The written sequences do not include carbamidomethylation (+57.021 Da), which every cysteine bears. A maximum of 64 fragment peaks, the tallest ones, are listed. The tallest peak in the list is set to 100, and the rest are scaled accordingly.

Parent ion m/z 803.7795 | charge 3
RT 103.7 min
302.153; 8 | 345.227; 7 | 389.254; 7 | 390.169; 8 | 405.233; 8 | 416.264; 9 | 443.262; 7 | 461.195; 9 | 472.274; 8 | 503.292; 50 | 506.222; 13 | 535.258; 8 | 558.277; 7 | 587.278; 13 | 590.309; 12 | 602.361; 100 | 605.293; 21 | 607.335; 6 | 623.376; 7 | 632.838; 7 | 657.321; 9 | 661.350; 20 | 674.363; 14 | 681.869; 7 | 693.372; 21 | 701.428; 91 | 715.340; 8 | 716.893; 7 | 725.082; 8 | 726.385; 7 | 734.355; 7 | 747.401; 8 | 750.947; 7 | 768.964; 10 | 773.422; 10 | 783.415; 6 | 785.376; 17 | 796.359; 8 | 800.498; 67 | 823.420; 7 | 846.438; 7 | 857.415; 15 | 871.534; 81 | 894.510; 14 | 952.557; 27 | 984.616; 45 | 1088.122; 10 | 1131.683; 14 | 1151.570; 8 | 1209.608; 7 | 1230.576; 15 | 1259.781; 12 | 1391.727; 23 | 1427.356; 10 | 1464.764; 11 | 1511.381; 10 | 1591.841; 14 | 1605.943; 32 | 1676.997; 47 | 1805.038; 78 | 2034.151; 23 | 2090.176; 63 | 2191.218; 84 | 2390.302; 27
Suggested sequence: AFTGEVQAAFQKFLAVVVSALGR (99%)
Modified residues: none | Formula: C112H177N29O30 | Explained intensity: 69% | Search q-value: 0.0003 | Measured neutral mass: 2408.317 Da
Interpreted peaks: y6 (602.361); y7 (701.428); y21 (2191.218); y9 (871.534); y17 (1805.038); y8 (800.498); y20 (2090.176); y5 (503.292); y16 (1676.997); y10 (984.616); y15 (1605.943); y18(2+) (952.557); b6 (605.293); b9-H2O (857.415); y17-NH3(2+) (894.510); y11 (1131.683); b5 (506.222); b6-H2O (587.278); y12 (1259.781); y4 (416.264); b3-H2O (302.153); b7-H2O (715.340); y3 (345.227); internal-KFL (389.254); b16-NH3(2+) (846.438)

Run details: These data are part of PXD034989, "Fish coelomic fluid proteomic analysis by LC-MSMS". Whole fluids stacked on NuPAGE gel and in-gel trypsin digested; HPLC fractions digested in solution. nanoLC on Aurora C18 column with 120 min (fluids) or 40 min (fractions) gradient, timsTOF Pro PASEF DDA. Enzyme used for proteolysis: trypsin. Spectra from timsTOF Pro.